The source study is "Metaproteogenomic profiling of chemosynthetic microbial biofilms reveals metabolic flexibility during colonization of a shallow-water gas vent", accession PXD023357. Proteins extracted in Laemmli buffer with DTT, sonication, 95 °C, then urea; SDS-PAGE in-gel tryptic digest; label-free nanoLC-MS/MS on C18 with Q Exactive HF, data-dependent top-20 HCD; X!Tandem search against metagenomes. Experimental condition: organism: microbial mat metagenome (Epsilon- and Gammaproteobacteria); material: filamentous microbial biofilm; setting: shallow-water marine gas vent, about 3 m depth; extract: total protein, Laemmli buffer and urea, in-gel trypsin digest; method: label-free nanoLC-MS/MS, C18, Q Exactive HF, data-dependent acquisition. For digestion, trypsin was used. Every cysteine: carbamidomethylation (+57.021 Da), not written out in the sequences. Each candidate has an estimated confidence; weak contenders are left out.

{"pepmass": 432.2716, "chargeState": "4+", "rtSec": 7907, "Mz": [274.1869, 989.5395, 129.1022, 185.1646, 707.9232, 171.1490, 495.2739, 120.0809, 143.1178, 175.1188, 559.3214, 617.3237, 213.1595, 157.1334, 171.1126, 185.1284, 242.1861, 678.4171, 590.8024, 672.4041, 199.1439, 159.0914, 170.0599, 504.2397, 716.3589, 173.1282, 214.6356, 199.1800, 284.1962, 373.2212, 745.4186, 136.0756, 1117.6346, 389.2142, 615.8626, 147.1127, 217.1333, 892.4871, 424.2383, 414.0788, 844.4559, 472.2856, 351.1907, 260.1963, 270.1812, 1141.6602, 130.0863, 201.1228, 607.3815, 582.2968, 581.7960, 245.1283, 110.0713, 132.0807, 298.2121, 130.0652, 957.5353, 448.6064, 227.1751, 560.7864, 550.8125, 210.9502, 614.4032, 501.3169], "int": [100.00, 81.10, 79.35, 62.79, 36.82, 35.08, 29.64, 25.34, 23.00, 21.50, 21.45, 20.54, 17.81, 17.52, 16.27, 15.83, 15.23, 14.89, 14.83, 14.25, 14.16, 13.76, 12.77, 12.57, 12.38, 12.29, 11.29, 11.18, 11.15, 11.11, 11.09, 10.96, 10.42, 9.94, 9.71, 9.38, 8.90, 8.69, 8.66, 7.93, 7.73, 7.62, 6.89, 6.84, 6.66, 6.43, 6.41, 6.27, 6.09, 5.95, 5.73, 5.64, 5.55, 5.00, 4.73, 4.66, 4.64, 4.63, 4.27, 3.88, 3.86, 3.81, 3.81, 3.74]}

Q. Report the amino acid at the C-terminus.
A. R, arginine.

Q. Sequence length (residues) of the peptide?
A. It has 15 residues.

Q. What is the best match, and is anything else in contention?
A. LVVAIIKPFKLDDVR
How sure: almost certain

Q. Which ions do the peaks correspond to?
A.
* 120.0809 = Imm-F
* 143.1178 = internal VA-CO
* 157.1334 = internal AI-CO
* 171.1126 = internal VA
* 171.1490 = internal VV-CO
* 175.1188 = y1
* 185.1284 = internal AI
* 185.1646 = a2
* 199.1439 = internal VV
* 199.1800 = internal II-CO
* 213.1595 = b2
* 217.1333 = internal PF-CO
* 227.1751 = internal II
* 242.1861 = internal IK
* 245.1283 = internal PF
* 270.1812 = internal VVA
* 274.1869 = y2
* 284.1962 = internal VAI
* 298.2121 = internal AII
* 373.2212 = internal KPF
* 389.2142 = y3
* 448.6064 = y11^3+
* 472.2856 = y12^3+
* 495.2739 = y8^2+
* 501.3169 = internal KPFK
* 504.2397 = y4
* 550.8125 = y9-NH3^2+
* 559.3214 = y9^2+
* 615.8626 = y10^2+
* 617.3237 = y5
* 672.4041 = y11^2+
* 707.9232 = y12^2+
* 716.3589 = internal PFKLDD
* 745.4186 = y6
* 892.4871 = y7
* 989.5395 = y8
* 1117.6346 = y9